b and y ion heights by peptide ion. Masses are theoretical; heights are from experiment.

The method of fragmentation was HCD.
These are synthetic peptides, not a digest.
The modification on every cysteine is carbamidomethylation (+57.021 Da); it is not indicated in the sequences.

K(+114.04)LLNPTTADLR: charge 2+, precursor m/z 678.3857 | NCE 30
	175.119 <5%> y1
	288.203 <44%> y2
	356.229 <21%> b2
	387.211 <1%> y7++
	403.230 <3%> y3
	469.313 <37%> b3
	474.267 <3%> y4
	575.315 <5%> y5
	583.356 <21%> b4
	676.362 <5%> y6
	773.415 <100%> y7
	781.457 <1%> b6
	882.504 <1%> b7
	887.458 <65%> y8
	1000.542 <77%> y9
	1068.568 <8%> b9
	1113.626 <11%> y10

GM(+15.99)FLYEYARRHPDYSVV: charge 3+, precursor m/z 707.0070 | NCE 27
	118.086 <13%> y1
	205.064 <31%> b2
	217.155 <6%> y2
	352.133 <15%> b3
	465.217 <3%> b4
	679.330 <2%> y6
	681.849 <4%> y11++
	720.846 <3%> b11++
	746.371 <8%> y12++
	769.372 <2%> b12++
	826.886 <6%> b13++
	827.902 <40%> y13++
	884.444 <35%> y14++
	908.417 <4%> b14++
	951.933 <25%> b15++
	957.979 <100%> y15++
	1001.467 <19%> b16++

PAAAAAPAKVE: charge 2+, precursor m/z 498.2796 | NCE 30
	148.060 <23%> y1
	169.097 <97%> b2
	240.134 <94%> b3
	247.129 <24%> y2
	272.160 <1%> y5++
	307.679 <2%> y6++
	311.171 <70%> b4
	375.224 <26%> y3
	382.208 <57%> b5
	424.753 <23%> b10++
	446.261 <4%> y4
	453.246 <51%> b6
	543.314 <100%> y5
	550.298 <8%> b7
	614.351 <45%> y6
	621.336 <25%> b8
	685.388 <37%> y7
	749.430 <9%> b9
	756.425 <32%> y8
	827.462 <58%> y9
	848.499 <3%> b10
	898.499 <29%> y10

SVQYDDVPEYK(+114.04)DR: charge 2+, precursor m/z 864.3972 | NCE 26
	175.119 <2%> y1
	187.108 <7%> b2
	290.146 <2%> y2
	315.166 <18%> b3
	461.225 <2%> y6++
	478.230 <4%> b4
	532.284 <4%> y3
	593.257 <4%> b5
	695.347 <3%> y4
	707.318 <2%> y10++
	708.284 <8%> b6
	771.347 <12%> y11++
	807.352 <10%> b7
	820.881 <1%> y12++
	824.390 <2%> y5
	921.442 <100%> y6
	1020.511 <11%> y7
	1135.538 <11%> y8
	1250.565 <18%> y9
	1413.628 <22%> y10
	1541.687 <2%> y11

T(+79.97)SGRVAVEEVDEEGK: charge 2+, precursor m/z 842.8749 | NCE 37
	147.113 <30%> y1
	204.134 <100%> y2
	333.177 <36%> y3
	462.219 <24%> y4
	577.246 <28%> y5
	676.315 <13%> y6
	752.368 <25%> y14++
	805.357 <6%> y7
	934.400 <9%> y8
	1033.468 <6%> y9
	1104.505 <5%> y10

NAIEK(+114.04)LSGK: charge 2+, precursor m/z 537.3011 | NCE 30
	147.113 <5%> y1
	186.087 <54%> b2
	204.134 <13%> y2
	291.166 <21%> y3
	299.171 <33%> b3
	388.219 <2%> y6++
	404.250 <19%> y4
	444.761 <24%> y7++
	480.280 <17%> y8++
	646.388 <25%> y5
	670.352 <3%> b5
	775.431 <100%> y6
	783.436 <2%> b6
	870.468 <4%> b7
	888.515 <85%> y7
	959.552 <9%> y8

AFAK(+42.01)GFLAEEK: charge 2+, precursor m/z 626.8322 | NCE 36
	147.113 <22%> y1
	219.113 <67%> b2
	276.155 <25%> y2
	290.150 <8%> b3
	389.218 <22%> b7++
	405.198 <18%> y3
	460.255 <2%> b4
	476.235 <42%> y4
	482.261 <6%> y8++
	517.277 <2%> b5
	589.319 <25%> y5
	736.388 <21%> y6
	793.409 <100%> y7
	963.515 <29%> y8
	1034.552 <32%> y9